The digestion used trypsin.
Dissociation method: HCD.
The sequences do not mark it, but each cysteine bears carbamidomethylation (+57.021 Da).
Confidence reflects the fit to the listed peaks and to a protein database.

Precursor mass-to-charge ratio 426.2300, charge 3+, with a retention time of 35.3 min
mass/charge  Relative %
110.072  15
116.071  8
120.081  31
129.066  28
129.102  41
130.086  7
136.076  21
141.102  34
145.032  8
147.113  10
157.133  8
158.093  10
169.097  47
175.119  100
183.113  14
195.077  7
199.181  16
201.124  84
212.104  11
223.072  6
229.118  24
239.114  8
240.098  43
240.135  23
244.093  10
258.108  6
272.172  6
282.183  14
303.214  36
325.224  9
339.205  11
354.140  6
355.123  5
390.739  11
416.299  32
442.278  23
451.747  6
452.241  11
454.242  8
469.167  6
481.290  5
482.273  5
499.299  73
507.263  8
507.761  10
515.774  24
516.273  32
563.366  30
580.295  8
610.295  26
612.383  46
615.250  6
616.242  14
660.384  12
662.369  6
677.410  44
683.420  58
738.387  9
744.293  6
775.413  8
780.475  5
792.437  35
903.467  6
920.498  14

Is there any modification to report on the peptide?
No, there is none to report.

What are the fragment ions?
  120.081 F immonium
  158.093 y1-NH3
  175.119 y1
  201.124 a2
  229.118 b2
  240.098 internal-EQ-H2O
  244.093 internal-QD
  258.108 internal-EQ
  303.214 y2
  339.205 y5++
  416.299 y3
  451.747 y7-H2O++
  452.241 y7-NH3++
  515.774 y8-H2O++
  516.273 y8-NH3++
  563.366 y4
  580.295 y9-H2O++
  660.384 y5-NH3
  677.410 y5
  775.413 y6-NH3
  792.437 y6
  903.467 y7-NH3
  920.498 y7

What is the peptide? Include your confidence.
VEQQDNFLKR (0.90)

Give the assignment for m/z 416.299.
The peak at m/z 416.299 is y3: the last 3 residues (LKR), charge 1+.

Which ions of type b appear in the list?
b2.

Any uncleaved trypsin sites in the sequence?
Missed sites: 1, after K9.